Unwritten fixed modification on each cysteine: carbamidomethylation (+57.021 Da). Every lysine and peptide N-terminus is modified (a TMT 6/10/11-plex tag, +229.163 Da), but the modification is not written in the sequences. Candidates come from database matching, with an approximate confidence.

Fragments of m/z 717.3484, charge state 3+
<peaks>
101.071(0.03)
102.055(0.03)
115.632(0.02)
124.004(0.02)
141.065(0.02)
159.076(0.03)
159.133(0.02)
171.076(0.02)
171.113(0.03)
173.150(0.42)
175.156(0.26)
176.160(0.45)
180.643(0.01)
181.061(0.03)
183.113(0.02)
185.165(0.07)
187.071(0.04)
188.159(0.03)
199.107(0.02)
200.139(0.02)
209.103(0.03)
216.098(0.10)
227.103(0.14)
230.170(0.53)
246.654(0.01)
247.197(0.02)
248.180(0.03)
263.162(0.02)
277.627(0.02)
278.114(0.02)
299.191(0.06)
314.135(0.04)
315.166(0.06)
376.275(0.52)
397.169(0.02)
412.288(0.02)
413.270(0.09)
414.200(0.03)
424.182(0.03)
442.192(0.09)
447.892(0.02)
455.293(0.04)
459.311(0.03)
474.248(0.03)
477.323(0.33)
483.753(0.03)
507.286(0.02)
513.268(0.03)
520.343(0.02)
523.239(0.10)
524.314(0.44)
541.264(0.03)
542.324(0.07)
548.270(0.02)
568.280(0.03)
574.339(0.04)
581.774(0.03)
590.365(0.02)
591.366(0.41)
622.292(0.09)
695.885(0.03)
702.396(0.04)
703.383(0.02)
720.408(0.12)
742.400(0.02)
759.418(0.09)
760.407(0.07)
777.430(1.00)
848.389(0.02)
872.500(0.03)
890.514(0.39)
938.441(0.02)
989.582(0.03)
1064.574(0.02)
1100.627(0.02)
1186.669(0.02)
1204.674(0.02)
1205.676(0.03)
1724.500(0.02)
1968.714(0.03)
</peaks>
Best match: S[+79.9663]RS[+79.9663]PESQVIGENTK (75%) or S[+79.9663]RSPES[+79.9663]QVIGENTK (20%)
Neutral mass: 2149.023 Da
Ions assigned (first sequence): 101.071 -> immonium Q | 102.055 -> immonium E | 159.076 -> internal GE-CO | 171.113 -> internal IG | 187.071 -> internal GE | 199.107 -> internal PE-CO | 216.098 -> internal SQ | 227.103 -> internal PE | 230.170 -> intact tag | 314.135 -> internal PES | 315.166 -> internal SQV | 376.275 -> y1 | 397.169 -> b1 | 414.200 -> internal IGEN | 442.192 -> internal PESQ | 455.293 -> b2-H3PO4 | 459.311 -> y2-H2O | 477.323 -> y2 | 541.264 -> internal PESQV | 574.339 -> y3-NH3 | 581.774 -> b8-H3PO4++ | 591.366 -> y3 | 622.292 -> b3-H3PO4 | 702.396 -> y4-H2O | 703.383 -> y4-NH3 | 720.408 -> y4 | 759.418 -> y5-H2O | 760.407 -> y5-NH3 | 777.430 -> y5 | 848.389 -> b5-H3PO4 | 872.500 -> y6-H2O | 890.514 -> y6 | 989.582 -> y7 | 1186.669 -> y9-H2O | 1204.674 -> y9 | 1205.676 -> y9 iso1

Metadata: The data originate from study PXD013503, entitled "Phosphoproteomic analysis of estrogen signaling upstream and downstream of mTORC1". Sample from Homo sapiens. Instrument = Q Exactive.